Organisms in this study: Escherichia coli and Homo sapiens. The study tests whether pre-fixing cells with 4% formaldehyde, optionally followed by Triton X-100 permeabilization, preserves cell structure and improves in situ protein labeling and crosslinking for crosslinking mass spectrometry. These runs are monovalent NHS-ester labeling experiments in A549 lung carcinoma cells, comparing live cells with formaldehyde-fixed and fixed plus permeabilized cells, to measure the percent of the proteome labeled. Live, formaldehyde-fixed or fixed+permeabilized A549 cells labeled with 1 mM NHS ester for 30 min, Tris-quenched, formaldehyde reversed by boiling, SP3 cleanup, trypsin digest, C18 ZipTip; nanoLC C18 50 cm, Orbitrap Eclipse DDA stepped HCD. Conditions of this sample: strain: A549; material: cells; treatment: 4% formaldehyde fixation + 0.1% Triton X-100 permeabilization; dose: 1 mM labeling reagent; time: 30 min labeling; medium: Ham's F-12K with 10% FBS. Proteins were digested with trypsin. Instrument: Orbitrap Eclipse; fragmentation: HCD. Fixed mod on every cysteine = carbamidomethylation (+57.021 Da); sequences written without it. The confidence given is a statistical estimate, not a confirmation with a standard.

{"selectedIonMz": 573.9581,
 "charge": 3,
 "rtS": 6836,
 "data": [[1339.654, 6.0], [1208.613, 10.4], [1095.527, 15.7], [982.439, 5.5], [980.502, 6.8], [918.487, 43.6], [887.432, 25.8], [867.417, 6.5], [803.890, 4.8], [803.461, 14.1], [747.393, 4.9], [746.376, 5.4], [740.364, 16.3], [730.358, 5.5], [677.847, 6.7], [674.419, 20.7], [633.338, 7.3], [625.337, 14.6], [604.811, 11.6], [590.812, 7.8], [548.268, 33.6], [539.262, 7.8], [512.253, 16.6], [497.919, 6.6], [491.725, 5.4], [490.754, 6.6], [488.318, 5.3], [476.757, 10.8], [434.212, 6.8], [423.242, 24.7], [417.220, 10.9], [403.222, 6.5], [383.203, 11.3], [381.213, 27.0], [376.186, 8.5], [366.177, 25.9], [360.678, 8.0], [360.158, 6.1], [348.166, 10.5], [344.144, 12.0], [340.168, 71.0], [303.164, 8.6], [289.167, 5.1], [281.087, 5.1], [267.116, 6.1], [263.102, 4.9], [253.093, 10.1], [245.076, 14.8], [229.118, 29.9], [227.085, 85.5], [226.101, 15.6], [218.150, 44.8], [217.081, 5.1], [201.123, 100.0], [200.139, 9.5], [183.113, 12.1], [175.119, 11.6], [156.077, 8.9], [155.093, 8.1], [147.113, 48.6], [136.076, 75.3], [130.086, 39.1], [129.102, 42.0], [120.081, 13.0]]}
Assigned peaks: nothing assigned
Best match: no reliable match
Observed mass: 1718.852 Da